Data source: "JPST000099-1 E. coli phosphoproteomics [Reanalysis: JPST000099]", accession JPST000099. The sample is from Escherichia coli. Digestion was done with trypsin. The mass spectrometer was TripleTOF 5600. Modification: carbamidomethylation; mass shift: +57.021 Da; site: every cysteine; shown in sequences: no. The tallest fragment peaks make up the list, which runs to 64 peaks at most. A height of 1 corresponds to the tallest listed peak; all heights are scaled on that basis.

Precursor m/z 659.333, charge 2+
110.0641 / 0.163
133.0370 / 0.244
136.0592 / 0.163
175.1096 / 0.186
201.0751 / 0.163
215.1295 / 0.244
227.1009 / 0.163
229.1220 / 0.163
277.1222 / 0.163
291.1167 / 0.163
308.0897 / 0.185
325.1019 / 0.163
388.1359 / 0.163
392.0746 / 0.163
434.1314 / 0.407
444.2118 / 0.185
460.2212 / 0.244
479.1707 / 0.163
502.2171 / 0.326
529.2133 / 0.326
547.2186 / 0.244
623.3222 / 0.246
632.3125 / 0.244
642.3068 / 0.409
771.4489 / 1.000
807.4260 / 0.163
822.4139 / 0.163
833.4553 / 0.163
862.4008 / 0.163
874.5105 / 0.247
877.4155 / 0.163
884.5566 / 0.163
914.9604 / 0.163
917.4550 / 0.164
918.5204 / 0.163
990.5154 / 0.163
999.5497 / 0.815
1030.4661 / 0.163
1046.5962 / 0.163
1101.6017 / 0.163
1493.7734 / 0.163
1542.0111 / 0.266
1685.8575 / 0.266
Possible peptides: {"TGCDLLPETVGR": "high, 90%"}
PTMs: only the fixed ones
Calculated mass: 1316.6395 Da
Explained intensity: 29%
Bonds covered: 3 of 11
Protein match: 4-hydroxy-tetrahydrodipicolinate synthase (dapA, P63944)
Residues: 139-150
Protein's organism: Escherichia coli
Residues whose order the peaks leave open: T1-C3, L6-R12
Assigned peaks: 771.4489 is y7; 999.5497 is y9; 434.1314 is b4; 547.2186 is b5; 529.2133 is b5-H2O; 291.1167 is a3